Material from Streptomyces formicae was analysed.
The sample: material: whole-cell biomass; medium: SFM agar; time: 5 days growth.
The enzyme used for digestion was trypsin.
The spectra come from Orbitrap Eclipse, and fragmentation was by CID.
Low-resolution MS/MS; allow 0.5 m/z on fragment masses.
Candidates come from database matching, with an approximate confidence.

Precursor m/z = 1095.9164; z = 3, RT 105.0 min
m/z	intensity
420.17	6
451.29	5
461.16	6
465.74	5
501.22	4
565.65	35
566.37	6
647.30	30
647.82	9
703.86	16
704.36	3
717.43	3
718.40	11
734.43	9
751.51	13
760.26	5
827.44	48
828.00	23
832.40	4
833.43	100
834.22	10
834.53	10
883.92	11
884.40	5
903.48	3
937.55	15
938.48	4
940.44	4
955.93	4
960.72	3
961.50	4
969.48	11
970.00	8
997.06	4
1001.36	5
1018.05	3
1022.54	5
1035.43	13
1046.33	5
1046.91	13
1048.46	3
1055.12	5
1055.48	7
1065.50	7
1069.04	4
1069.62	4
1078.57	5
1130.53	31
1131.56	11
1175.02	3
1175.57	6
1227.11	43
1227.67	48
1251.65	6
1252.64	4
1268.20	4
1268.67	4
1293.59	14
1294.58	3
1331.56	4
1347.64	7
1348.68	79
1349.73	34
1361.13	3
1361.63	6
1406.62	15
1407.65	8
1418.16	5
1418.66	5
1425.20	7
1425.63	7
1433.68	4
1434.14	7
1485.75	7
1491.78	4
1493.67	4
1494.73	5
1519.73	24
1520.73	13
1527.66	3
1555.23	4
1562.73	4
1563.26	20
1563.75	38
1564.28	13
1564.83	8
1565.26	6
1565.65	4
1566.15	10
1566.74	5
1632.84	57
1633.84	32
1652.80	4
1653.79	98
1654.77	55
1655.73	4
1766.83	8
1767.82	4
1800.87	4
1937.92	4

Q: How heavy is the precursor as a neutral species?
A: 3284.727 Da = 3 × (m/z − 1.00728).

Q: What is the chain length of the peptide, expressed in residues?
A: Length: 22 residues.

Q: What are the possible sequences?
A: (tmtpro)-DQGLDPAEYLLIPAHPWQWWNK(tmtpro) - 0.99

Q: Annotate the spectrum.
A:
* 420.17 = b1
* 451.29 = y1
* 647.30 = b9²⁺
* 703.86 = b10²⁺
* 718.40 = b4
* 734.43 = y3-NH3
* 751.51 = y3 or b11-H2O²⁺
* 827.44 = y10²⁺
* 833.43 = b5
* 883.92 = y11²⁺
* 937.55 = y4
* 938.48 = y4 13C
* 940.44 = y12²⁺
* 969.48 = b15²⁺
* 997.06 = y13²⁺
* 1001.36 = b7
* 1018.05 = b16²⁺
* 1065.50 = y5
* 1078.57 = y14²⁺
* 1130.53 = b8
* 1131.56 = b8 13C
* 1175.02 = b18²⁺
* 1227.11 = y17²⁺
* 1251.65 = y6
* 1252.64 = y6 13C
* 1268.20 = b19²⁺
* 1293.59 = b9
* 1294.58 = b9 13C
* 1348.68 = y7
* 1349.73 = y7 13C
* 1406.62 = b10
* 1407.65 = b10 13C
* 1418.16 = b21²⁺
* 1433.68 = y21²⁺
* 1485.75 = y8
* 1519.73 = b11
* 1520.73 = b11 13C
* 1632.84 = b12
* 1633.84 = b12 13C
* 1653.79 = y10
* 1654.77 = y10 13C
* 1766.83 = y11
* 1767.82 = y11 13C
* 1800.87 = b14
* 1937.92 = b15

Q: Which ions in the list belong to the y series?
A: y1, y4, y5, y6, y7, y8, y10, y11, y12, y13, y14, y17 and y21.

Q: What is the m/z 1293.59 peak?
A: m/z 1293.59 is assigned as b9, that is, the first 9 residues (DQGLDPAEY), charge 1+.

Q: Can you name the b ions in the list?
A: b1, b4, b5, b7, b8, b9, b10, b11, b12, b14, b15, b16, b18, b19 and b21.

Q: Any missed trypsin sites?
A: No missed cleavages.